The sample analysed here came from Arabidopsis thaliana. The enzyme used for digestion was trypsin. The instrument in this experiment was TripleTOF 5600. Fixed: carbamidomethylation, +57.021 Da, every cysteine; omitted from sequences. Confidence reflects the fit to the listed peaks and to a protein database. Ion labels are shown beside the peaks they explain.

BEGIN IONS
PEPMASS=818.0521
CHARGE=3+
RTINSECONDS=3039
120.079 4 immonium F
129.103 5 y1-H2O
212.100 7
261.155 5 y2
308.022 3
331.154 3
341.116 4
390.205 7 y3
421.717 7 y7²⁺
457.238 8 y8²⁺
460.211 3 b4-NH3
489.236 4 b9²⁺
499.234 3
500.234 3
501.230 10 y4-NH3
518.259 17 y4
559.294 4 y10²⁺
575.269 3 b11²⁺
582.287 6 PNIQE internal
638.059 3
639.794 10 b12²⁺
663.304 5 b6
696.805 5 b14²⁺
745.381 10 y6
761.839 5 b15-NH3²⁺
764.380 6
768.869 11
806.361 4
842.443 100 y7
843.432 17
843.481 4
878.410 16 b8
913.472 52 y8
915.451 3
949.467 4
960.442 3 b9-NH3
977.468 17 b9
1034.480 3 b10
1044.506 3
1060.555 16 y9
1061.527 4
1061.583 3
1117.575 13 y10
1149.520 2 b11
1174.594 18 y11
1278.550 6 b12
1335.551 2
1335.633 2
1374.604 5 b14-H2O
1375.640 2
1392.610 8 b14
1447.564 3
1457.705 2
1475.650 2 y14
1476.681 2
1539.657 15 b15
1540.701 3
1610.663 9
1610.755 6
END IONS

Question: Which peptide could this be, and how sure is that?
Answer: KYGQDATNVGDEGGFAPNIQENK
ID confidence: confident, 99%